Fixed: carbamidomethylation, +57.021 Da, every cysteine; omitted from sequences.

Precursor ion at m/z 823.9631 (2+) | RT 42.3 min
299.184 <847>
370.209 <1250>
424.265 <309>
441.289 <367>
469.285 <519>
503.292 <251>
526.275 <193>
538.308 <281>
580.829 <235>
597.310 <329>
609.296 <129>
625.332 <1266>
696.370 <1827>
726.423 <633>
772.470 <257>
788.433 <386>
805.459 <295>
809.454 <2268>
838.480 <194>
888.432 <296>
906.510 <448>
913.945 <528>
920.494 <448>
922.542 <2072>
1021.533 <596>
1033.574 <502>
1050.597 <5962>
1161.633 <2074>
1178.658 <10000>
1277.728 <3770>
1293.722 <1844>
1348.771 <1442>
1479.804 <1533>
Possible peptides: {"LANAVQQLLASSYLR": "fairly confident"}
Error: -2.1 ppm; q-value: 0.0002; Observed mass: 1645.912 Da; Residues whose order the peaks leave open: L1-N3, S12-R15
Fragment matches: y4 at 538.308 | y5 at 625.332 | y6 at 696.370 | y7 at 809.454 | y8 at 922.542 | y9 at 1050.597 | y10 at 1178.658 | y11 at 1277.728 | y12 at 1348.771 | b4 at 370.209 | b5 at 469.285 | b8 at 838.480 | y9-NH3 at 1033.574 | y10-NH3 at 1161.633 | y10-H2O++ at 580.829

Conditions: This sample is of Arabidopsis thaliana origin. Sample conditions: strain: Col-0; time: 2.5 weeks growth; medium: soil, 16 hour photoperiod. The proteins were cleaved with trypsin. Instrument = Q Exactive.